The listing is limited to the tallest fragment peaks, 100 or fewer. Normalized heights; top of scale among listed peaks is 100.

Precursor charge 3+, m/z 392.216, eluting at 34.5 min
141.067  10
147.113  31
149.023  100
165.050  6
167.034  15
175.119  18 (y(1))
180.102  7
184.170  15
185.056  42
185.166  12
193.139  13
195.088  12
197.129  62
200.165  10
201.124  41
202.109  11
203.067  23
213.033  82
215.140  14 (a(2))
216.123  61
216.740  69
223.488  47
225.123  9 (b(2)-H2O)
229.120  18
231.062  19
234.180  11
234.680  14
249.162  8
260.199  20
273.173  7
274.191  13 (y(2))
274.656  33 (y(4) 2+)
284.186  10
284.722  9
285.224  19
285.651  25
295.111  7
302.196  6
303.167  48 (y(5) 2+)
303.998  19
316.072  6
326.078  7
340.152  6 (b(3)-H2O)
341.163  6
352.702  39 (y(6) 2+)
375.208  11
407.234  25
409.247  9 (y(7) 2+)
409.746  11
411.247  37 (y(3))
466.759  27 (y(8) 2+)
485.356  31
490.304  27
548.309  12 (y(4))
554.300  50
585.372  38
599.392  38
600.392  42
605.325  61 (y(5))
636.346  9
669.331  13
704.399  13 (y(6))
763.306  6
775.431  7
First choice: ELDLVGHHVR, firm
Modified residues: none
Elemental formula: C51H83N17O15
Calculated mass: 1173.6255 Da
Share of listed intensity explained: 22%
Backbone bonds with an ion: 8 of 9
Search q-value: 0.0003
Protein: Nucleobindin-1 (nucb1, A0A8M2BBG2)
Species: Danio rerio
Precursor neutral mass: 1173.626 Da
Residues the ladder does not order: E1-L2

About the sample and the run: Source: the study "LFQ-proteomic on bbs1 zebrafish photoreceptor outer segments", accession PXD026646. Organism(s): Danio rerio. Sample details: material: photoreceptor outer segments (retina); genotype: wild type sibling; time: adult, 5 months; extract: sucrose gradient enriched outer segments. Digestion: trypsin. Recorded with HCD fragmentation (instrument: Q Exactive HF).